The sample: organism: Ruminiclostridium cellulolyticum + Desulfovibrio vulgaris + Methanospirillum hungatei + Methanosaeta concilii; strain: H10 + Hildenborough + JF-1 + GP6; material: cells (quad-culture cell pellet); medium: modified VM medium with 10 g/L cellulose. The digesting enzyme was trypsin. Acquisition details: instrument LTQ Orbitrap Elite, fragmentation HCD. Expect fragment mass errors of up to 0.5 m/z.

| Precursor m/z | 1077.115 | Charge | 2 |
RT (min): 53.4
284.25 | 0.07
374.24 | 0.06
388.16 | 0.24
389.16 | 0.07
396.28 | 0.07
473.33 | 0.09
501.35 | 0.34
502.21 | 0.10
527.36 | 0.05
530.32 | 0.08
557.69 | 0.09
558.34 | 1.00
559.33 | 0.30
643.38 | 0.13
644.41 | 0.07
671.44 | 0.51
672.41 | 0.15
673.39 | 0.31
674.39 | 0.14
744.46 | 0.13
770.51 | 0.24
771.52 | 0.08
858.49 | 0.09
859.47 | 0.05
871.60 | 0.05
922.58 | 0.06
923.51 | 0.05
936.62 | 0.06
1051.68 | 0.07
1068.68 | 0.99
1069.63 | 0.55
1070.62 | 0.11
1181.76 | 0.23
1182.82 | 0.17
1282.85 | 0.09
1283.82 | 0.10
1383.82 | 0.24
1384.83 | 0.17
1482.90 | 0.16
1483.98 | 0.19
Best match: (-17.03)-QYLLGIVTTLPINAPTTNIK
Confidence: very high, 99%
Formula: C100H165N23O29
Calculated monoisotopic mass: 2152.2144 Da
Bond coverage: 12 of 19
From protein: cellulase (Ccel_2530, B8I693)
Protein's organism: Ruminiclostridium cellulolyticum
Measured neutral mass: 2152.215 Da
Order taken from the database: Q1-L3, P11-I12, P15-T17, N18-K20
Assigned peaks: 558.34 [b5+] | 1068.68 [y10+] | 1069.63 [y10+ isotope] | 671.44 [b6+] | 501.35 [b4+] | 673.39 [y6+] | 388.16 [b3+] | 770.51 [b7+] | 1383.82 [y13+] | 1181.76 [y11+] | 1384.83 [y13+ isotope] | 1482.90 [y14+] | 672.41 [b6+ isotope] | 674.39 [y6+ isotope] | 643.38 [a6+] | 744.46 [y7+] | 502.21 [b4+ isotope] | 1282.85 [y12+] | 473.33 [a4+] | 858.49 [y8+] | 771.52 [b7+ isotope] | 530.32 [a5+] | 389.16 [b3+ isotope] | 1051.68 [y10-NH3+] | 374.24 [y3+] | 871.60 [b8+] | 859.47 [y8+ isotope]